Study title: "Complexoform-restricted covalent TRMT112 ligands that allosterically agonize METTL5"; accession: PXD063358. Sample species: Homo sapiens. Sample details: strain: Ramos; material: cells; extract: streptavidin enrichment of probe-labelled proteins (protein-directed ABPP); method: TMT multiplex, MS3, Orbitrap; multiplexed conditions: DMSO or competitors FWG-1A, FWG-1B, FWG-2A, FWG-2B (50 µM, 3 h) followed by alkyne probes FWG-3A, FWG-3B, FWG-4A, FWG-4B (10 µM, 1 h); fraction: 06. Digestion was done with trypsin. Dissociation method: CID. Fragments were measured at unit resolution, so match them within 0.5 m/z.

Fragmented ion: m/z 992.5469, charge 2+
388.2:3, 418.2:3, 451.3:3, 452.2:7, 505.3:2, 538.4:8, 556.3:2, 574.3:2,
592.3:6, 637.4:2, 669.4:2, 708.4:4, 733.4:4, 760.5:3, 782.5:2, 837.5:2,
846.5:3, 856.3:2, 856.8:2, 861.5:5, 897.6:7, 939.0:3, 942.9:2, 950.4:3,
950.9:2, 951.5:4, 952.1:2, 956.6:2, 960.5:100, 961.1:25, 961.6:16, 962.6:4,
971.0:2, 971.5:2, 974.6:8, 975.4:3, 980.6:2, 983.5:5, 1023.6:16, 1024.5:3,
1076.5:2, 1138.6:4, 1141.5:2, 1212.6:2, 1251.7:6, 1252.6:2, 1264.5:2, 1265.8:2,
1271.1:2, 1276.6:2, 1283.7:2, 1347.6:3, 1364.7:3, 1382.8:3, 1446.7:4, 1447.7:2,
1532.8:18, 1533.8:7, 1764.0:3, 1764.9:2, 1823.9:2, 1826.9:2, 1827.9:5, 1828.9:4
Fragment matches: [(451.3, "y1"), (538.4, "y2"), (637.4, "y3"), (708.4, "y4"), (837.5, "y5"), (1023.6, "y7"), (1138.6, "y8"), (1251.7, "y9"), (1364.7, "y10"), (1532.8, "y12"), (452.2, "b1"), (733.4, "b4"), (846.5, "b5"), (1276.6, "b9"), (1347.6, "b10"), (1446.7, "b11"), (1533.8, "b12"), (592.3, "a3"), (983.5, "prec-H2O^2+"), (1024.5, "y7 iso1"), (1252.6, "y9 iso1"), (1447.7, "b11 iso1")]
Match: [TMTpro]-M[Oxidation]PAILDGEEAVSK[TMTpro]
ID confidence: near certain
Formula: C74[13C]14H148N16[15N]4O28S | Precursor mass error: -2.6 ppm | Bonds covered: 10 of 12 | Source protein: Abasic site processing protein HMCES (HMCES, Q96FZ2) | Order not shown by the fragments: P2-A3, G7-E8